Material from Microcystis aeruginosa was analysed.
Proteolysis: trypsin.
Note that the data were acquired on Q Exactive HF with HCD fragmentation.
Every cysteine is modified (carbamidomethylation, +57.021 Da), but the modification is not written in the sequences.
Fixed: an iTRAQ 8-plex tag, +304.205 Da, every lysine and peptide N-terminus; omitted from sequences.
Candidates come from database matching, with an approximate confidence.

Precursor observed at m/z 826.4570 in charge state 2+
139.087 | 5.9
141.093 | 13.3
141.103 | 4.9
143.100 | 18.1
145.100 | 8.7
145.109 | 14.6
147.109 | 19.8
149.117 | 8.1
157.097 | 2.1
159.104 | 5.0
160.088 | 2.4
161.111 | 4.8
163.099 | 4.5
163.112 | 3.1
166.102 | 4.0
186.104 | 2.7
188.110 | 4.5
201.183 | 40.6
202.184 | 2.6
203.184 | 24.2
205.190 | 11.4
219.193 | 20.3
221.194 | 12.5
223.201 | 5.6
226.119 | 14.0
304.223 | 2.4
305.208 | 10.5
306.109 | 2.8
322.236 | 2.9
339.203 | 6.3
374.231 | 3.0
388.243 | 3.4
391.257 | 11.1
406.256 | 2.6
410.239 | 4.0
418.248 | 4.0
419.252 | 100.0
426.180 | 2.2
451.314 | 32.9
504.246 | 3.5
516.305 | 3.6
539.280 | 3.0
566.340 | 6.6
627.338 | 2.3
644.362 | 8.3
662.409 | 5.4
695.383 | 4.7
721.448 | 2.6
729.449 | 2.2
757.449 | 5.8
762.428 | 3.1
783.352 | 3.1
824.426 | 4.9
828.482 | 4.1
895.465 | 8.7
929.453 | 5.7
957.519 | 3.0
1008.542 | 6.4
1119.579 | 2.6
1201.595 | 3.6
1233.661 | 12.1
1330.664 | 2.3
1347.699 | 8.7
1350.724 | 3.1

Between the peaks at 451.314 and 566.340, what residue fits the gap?
A residue mass of 115.027, that of aspartate (D), matches the observed gap of 115.026.

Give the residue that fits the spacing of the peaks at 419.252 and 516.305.
A residue mass of 97.053, that of proline (P), matches the observed gap of 97.053.

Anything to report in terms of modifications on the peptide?
Negative.

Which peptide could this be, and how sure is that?
NPQLAEEDK (99%)

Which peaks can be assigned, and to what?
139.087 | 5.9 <?>
141.093 | 13.3 <?>
141.103 | 4.9 <?>
143.100 | 18.1 <?>
145.100 | 8.7 <?>
145.109 | 14.6 <?>
147.109 | 19.8 <?>
149.117 | 8.1 <?>
157.097 | 2.1 <?>
159.104 | 5.0 <?>
160.088 | 2.4 <?>
161.111 | 4.8 <?>
163.099 | 4.5 <?>
163.112 | 3.1 <?>
166.102 | 4.0 <?>
186.104 | 2.7 <?>
188.110 | 4.5 <?>
201.183 | 40.6 <?>
202.184 | 2.6 <?>
203.184 | 24.2 <?>
205.190 | 11.4 <?>
219.193 | 20.3 <?>
221.194 | 12.5 <?>
223.201 | 5.6 <?>
226.119 | 14.0 <?>
304.223 | 2.4 <?>
305.208 | 10.5 <whole tag>
306.109 | 2.8 <?>
322.236 | 2.9 <?>
339.203 | 6.3 <int. PQL>
374.231 | 3.0 <?>
388.243 | 3.4 <?>
391.257 | 11.1 <a(1)>
406.256 | 2.6 <?>
410.239 | 4.0 <int. PQLA>
418.248 | 4.0 <?>
419.252 | 100.0 <b(1)>
426.180 | 2.2 <?>
451.314 | 32.9 <y(1)>
504.246 | 3.5 <?>
516.305 | 3.6 <b(2)>
539.280 | 3.0 <int. PQLAE>
566.340 | 6.6 <y(2)>
627.338 | 2.3 <b(3)-NH3>
644.362 | 8.3 <b(3)>
662.409 | 5.4 <?>
695.383 | 4.7 <y(3)>
721.448 | 2.6 <?>
729.449 | 2.2 <a(4)>
757.449 | 5.8 <b(4)>
762.428 | 3.1 <?>
783.352 | 3.1 <?>
824.426 | 4.9 <y(4)>
828.482 | 4.1 <b(5)>
895.465 | 8.7 <y(5)>
929.453 | 5.7 <?>
957.519 | 3.0 <b(6)>
1008.542 | 6.4 <y(6)>
1119.579 | 2.6 <y(7)-NH3>
1201.595 | 3.6 <b(8)>
1233.661 | 12.1 <y(8)>
1330.664 | 2.3 <?>
1347.699 | 8.7 <?>
1350.724 | 3.1 <?>

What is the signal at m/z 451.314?
m/z 451.314 is y(1): the last residue (K), charge 1+.

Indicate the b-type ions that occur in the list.
b1, b2, b3, b4, b5, b6 and b8.